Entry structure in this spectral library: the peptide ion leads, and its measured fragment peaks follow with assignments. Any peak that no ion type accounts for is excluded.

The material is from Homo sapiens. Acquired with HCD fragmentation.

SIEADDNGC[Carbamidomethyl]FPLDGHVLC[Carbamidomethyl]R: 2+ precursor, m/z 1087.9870
[
1774.780 ; intensité 5 y15
1430.671 ; intensité 21 y12
1213.608 ; intensité 33 y10
1109.429 ; intensité 4 b10
1079.473 ; intensité 21 prec-NH3++
1078.973 ; intensité 5 prec-H2O++
1066.546 ; intensité 100 y9
1049.519 ; intensité 5 y9-NH3
1048.536 ; intensité 4 y9-H2O
987.930 ; intensité 9 y17++
979.421 ; intensité 4 y17-NH3++
969.494 ; intensité 4 y8
923.400 ; intensité 11 y16++
887.885 ; intensité 4 y15++
856.408 ; intensité 18 y7
802.318 ; intensité 4 b8
784.308 ; intensité 3 b8-H2O
741.381 ; intensité 60 y6
715.833 ; intensité 4 y12++
684.366 ; intensité 4 y5
547.303 ; intensité 20 y4
448.233 ; intensité 41 y3
431.141 ; intensité 3 int. EADD
401.198 ; intensité 3 b4
335.150 ; intensité 14 y2
330.165 ; intensité 4 b3
201.123 ; intensité 14 b2
175.119 ; intensité 16 y1
173.128 ; intensité 20 a2
]
Chance of being right: 99%